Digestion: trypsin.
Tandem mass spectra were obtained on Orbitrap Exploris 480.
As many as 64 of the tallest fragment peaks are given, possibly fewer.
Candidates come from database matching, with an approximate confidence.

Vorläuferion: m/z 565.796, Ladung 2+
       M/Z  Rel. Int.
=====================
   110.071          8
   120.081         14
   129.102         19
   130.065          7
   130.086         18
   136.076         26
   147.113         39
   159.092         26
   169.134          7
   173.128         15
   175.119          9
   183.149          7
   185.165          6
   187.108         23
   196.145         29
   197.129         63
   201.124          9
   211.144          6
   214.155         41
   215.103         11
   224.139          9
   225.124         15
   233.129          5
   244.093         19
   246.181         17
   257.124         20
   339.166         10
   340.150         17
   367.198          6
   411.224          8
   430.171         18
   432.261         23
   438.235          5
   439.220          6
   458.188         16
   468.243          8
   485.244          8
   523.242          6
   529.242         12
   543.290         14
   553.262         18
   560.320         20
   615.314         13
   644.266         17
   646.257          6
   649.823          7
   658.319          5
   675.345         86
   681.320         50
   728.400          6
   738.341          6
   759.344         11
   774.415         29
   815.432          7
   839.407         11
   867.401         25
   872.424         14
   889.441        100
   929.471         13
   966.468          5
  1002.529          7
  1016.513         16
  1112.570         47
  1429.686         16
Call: QIDVDQWVK (prob. 0.99)
Formula: C51H79N13O16
Intensity explained: 62%
Bonds covered: 8 of 8
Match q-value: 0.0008
Order taken from the database: none
Peak identities:
m/z 129.102: y(1)-18
m/z 130.086: y(1)-17
m/z 147.113: y(1)
m/z 159.092: W immonium
m/z 187.108: int DV-28
m/z 214.155: a(2)
m/z 215.103: int DV
m/z 224.139: b(2)-18
m/z 225.124: b(2)-17
m/z 244.093: int DQ
m/z 246.181: y(2)
m/z 339.166: b(3)-18
m/z 340.150: b(3)-17
m/z 430.171: int DQW
m/z 432.261: y(3)
m/z 438.235: b(4)-18
m/z 439.220: b(4)-17
m/z 458.188: int DVDQ
m/z 529.242: int VDQW
m/z 543.290: y(4)-17
m/z 553.262: b(5)-18
m/z 560.320: y(4)
m/z 658.319: y(5)-17
m/z 675.345: y(5)
m/z 681.320: b(6)-18
m/z 774.415: y(6)
m/z 867.401: b(7)-18
m/z 872.424: y(7)-17
m/z 889.441: y(7)
m/z 966.468: b(8)-18
m/z 1002.529: y(8)